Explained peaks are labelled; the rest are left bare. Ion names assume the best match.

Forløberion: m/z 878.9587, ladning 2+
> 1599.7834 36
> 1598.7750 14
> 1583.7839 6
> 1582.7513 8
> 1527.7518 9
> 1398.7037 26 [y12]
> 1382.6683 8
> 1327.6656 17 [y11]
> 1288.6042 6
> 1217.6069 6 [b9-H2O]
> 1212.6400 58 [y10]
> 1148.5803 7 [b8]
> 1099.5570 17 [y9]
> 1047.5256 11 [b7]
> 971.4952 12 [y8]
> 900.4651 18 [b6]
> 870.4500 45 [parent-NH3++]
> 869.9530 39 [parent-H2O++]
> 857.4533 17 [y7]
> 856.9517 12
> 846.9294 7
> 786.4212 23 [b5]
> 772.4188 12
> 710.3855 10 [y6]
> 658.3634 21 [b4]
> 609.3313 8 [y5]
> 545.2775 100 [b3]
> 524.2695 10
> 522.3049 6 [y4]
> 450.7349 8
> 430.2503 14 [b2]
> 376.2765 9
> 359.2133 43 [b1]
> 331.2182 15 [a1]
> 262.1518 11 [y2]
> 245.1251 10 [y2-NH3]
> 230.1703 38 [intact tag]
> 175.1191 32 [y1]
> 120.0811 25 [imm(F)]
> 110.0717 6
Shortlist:
1. (tmt)-EADIQNFTSFISR (prob. 0.99)
Modified residues: a TMT 6/10/11-plex tag on the N-terminus
Calculated monoisotopic mass: 1755.8995 Da
Error: +1.9 ppm
Matched intensity: 81%
Bond coverage: 11 of 12
Protein's organism: Rattus norvegicus
Precursor neutral mass: 1755.903 Da
Residues the ladder does not order: F10-I11

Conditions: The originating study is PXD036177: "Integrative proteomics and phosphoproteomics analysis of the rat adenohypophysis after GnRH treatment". The material is from Rattus norvegicus. Sample conditions: material: adenohypophysis; multiplexed conditions: negative control and GnRH (gonadorelin) treated. Digestion was done with trypsin. Note that the data were acquired on Q Exactive HF with HCD fragmentation.